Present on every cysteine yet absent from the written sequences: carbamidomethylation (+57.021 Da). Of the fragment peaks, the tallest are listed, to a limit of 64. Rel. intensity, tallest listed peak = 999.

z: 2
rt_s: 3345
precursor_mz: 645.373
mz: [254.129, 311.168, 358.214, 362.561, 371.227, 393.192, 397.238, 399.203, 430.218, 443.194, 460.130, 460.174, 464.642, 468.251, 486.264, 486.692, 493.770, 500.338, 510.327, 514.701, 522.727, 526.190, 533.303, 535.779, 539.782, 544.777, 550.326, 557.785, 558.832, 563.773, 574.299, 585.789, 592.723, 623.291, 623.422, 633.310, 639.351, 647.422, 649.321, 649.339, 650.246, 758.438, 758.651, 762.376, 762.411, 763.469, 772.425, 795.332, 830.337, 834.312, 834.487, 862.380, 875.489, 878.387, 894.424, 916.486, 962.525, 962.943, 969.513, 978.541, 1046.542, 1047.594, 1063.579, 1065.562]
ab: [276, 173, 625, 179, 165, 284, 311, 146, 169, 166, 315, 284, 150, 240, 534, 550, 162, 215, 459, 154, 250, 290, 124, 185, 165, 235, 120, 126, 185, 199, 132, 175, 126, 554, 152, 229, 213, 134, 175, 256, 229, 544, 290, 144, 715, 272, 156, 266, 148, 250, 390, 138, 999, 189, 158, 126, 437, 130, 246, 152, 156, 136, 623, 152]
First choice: LITSIIYPQNK [high, 99%]
Formula: C60H100N14O17; Theoretical neutral mass: 1288.7391 Da; Matched intensity: 29%; Cleavages seen: 6 of 10; Source protein: Calpain-7 (CAPN7, E1BIX3); Residues: 310-320; Protein's organism: Bos taurus; Precursor neutral mass: 1288.731 Da
Marked peaks: 397.238 -> b4-H2O; 468.251 -> y4-H2O; 486.264 -> y4; 510.327 -> b5-H2O; 623.422 -> b6-H2O; 649.339 -> y5; 762.411 -> y6; 875.489 -> y7; 962.525 -> y8; 1046.542 -> y9-NH3; 1063.579 -> y9

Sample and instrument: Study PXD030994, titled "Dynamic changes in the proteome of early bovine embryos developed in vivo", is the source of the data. Organism of origin: Bos taurus. Proteins were digested with trypsin. Instrument for these spectra: timsTOF Pro.